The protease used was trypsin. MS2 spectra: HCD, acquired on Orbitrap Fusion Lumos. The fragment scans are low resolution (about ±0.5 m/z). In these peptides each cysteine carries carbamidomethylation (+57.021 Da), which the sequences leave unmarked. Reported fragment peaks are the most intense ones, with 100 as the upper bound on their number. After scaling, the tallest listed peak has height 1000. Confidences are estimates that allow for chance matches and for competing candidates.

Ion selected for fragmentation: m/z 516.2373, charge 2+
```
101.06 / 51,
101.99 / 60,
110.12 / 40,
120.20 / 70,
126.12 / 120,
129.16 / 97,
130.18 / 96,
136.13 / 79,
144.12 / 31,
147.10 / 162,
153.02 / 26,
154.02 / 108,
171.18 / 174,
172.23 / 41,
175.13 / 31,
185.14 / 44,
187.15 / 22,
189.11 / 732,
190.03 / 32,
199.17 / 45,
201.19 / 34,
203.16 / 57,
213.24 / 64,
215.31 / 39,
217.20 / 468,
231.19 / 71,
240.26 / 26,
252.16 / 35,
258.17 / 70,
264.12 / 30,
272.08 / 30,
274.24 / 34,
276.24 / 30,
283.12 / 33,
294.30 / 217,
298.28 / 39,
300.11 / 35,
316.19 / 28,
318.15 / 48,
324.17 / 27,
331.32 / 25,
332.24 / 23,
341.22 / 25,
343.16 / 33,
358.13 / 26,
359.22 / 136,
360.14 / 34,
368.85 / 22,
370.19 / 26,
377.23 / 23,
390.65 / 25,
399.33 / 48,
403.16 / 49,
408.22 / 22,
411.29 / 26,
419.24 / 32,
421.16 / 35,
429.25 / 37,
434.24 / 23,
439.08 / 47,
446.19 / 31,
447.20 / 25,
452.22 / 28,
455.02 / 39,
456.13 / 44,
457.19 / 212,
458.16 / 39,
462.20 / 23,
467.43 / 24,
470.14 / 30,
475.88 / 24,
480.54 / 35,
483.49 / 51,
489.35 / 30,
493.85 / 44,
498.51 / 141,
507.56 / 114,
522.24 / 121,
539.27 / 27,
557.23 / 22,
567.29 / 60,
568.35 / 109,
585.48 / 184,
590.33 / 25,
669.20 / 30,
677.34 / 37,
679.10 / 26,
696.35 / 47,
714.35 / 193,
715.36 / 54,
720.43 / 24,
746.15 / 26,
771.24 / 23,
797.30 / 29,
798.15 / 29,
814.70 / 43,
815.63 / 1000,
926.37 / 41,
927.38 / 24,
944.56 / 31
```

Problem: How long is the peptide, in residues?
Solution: It contains 8 residues.

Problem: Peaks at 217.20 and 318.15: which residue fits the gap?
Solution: They sit 100.95 apart, and that matches threonine (T) (residue mass 101.05).

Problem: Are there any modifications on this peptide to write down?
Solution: Modifications to report: none.

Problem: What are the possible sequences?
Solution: SETEQYFK
How sure: secure, 99%

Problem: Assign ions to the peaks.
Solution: 147.10 [y1], 294.30 [y2], 457.19 [y3], 585.48 [y4], 714.35 [y5], 815.63 [y6], 944.56 [y7], 217.20 [b2], 318.15 [b3], 129.16 [y1-H2O], 568.35 [y4-NH3], 199.17 [b2-H2O], 429.25 [b4-H2O], 720.43 [b6-H2O], 189.11 [a2], 507.56 [prec-H2O^2+], 120.20 [Imm-F], 136.13 [Imm-Y], 458.16 [y3 isotope], 715.36 [y5 isotope]

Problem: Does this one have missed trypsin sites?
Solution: No missed sites.

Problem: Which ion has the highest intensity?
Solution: The ion y6 accounts for m/z 815.63: the last 6 residues (TEQYFK), charge 1+.

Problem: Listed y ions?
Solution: y1, y2, y3, y4, y5, y6 and y7.